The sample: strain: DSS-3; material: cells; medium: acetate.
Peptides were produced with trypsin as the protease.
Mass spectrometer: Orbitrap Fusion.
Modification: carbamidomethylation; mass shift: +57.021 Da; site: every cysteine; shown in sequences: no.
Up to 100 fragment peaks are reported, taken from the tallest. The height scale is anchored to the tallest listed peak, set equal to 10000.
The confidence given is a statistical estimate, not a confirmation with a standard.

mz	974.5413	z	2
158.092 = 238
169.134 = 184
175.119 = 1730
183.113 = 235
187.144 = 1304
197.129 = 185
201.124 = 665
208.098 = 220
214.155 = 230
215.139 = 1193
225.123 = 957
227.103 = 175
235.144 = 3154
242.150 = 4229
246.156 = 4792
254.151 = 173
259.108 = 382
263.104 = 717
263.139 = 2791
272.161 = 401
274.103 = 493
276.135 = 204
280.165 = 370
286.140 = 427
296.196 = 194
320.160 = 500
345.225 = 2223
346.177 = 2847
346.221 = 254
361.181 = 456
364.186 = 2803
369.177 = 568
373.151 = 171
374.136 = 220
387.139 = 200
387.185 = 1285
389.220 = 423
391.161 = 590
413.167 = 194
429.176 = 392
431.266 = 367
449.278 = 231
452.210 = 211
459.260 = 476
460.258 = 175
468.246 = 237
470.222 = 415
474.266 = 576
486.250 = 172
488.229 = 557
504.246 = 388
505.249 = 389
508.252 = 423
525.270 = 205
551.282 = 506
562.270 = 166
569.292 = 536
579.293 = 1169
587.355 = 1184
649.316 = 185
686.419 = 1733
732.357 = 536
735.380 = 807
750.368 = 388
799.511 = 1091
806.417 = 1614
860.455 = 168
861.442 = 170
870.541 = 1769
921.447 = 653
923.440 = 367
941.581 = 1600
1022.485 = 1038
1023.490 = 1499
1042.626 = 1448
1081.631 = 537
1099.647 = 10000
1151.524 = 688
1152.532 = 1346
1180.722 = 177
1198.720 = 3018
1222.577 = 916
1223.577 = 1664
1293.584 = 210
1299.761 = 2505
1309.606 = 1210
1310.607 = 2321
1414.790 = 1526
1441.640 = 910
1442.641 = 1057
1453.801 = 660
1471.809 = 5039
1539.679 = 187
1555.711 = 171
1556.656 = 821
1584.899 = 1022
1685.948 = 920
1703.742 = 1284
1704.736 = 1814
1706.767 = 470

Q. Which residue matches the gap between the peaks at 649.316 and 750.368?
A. A residue mass of 101.048, that of threonine (T), matches the observed gap of 101.052.

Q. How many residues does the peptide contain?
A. 19 residues in total.

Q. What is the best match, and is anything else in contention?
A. {"YVTLGDTVGTAAIVLEGLR": 0.99}

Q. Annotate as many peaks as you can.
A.
y11	1099.65
y15	1471.81
a2	235.14
y12	1198.72
b3-18	346.18
b3	364.19
b2	263.14
y13	1299.76
y3	345.23
y8	870.54
y6	686.42
y1	175.12
y9	941.58
y14	1414.79
y10	1042.63
internal-TL-28	187.14
internal-TLGD	387.19
internal-TL	215.14
y5	587.36
y7	799.51
y16	1584.90
y17	1685.95
internal-VT	201.12
y15-18	1453.80
y4	474.27
y11-18	1081.63
b7-18	732.36
internal-GDT	274.10
b4-18	459.26
internal-LGD	286.14
internal-TLG	272.16
b7	750.37
y1-17	158.09
internal-VT-18	183.11
internal-TL-18	197.13
b6	649.32
internal-TLG-18	254.15

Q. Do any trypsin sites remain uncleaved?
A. It has none.

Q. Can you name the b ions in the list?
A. b2, b3, b6 and b7.

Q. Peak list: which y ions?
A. y1, y3, y4, y5, y6, y7, y8, y9, y10, y11, y12, y13, y14, y15, y16 and y17.

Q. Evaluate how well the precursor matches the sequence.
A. The computed m/z is 974.5411; the error is therefore +0.2 ppm.